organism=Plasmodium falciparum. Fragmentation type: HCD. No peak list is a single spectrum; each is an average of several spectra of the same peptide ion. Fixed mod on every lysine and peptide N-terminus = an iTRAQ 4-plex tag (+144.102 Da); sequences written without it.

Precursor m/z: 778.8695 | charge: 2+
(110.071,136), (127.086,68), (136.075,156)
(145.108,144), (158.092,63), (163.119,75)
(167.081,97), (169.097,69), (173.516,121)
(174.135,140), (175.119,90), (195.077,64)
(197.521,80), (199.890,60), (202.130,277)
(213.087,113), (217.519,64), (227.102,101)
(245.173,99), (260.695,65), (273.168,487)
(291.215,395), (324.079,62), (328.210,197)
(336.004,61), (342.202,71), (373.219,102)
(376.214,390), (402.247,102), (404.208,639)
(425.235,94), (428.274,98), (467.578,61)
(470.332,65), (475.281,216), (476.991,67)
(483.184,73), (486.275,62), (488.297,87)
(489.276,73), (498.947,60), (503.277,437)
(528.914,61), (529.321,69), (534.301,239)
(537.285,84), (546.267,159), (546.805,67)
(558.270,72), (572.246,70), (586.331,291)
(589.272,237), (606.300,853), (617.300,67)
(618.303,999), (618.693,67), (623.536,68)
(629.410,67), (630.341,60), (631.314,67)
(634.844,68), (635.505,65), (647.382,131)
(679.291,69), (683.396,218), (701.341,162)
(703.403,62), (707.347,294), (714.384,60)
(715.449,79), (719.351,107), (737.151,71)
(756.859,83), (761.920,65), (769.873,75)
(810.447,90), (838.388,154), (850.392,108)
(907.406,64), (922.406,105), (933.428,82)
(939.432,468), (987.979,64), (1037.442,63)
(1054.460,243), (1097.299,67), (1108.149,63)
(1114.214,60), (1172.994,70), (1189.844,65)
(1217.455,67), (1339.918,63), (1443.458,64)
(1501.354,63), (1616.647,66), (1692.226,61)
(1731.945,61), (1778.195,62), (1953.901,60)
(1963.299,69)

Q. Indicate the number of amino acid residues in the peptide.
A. Its length is 13 residues.

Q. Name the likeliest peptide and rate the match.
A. GAMVDTMTPGYNR, probability 99%

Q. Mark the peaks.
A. b(5) (618.303), y(5) (606.300), b(3) (404.208), b(2) (273.168), y(8) (939.432), b(4) (503.277), a(3) (376.214), y(6) (707.347), b(1) (202.130), y(9) (1054.460), y(5)-NH3 (589.272), a(4) (475.281), b(6)-H2O (701.341), imm Y (136.075), y(7) (838.388), tag ion (145.108), a(1) (174.135), b(7) (850.392), b(6) (719.351), y(8)-NH3 (922.406), a(2) (245.173), y(1) (175.119), b(8)-H2O (933.428), y(1)-NH3 (158.092), y(9)-NH3 (1037.442)